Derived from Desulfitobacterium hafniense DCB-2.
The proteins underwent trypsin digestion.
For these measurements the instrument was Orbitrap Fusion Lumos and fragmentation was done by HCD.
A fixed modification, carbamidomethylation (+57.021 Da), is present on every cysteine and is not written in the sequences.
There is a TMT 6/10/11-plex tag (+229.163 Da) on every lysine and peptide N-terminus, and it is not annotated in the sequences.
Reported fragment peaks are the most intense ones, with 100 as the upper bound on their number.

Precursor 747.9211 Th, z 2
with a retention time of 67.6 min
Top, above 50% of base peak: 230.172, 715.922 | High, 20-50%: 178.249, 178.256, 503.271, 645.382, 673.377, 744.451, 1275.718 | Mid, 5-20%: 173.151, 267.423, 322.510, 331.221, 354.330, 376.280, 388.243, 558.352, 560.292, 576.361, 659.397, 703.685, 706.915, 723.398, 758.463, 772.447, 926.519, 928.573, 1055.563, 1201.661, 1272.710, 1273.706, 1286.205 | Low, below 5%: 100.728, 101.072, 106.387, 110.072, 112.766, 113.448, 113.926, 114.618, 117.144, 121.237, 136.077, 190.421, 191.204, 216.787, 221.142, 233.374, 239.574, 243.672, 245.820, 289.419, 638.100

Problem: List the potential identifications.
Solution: {"TGDGIVM[Oxidation]AEK": "secure, 99%"}

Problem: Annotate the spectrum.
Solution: y1+ 376.280 | y3+ 576.361 | y4+ 723.398 | b1+ 331.221 | b2+ 388.243 | b3+ 503.271 | b4+ 560.292 | b5+ 673.377 | b6+ 772.447 | y3-H2O+ 558.352 | y4-CH4SO+ 659.397 | y5-CH4SO+ 758.463 | y7-CH4SO+ 928.573 | b8-CH4SO+ 926.519 | b9-CH4SO+ 1055.563 | a5+ 645.382 | a6+ 744.451 | precursor-CH4SO++ 715.922 | tag ion 230.172

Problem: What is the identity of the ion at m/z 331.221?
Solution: For m/z 331.221, the assignment is b1+: the first residue (T), charge 1+.

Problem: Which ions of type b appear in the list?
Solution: b1, b2, b3, b4, b5 and b6.

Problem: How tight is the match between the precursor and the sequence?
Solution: Since the calculated m/z is 747.9155, the error works out to +7.4 ppm.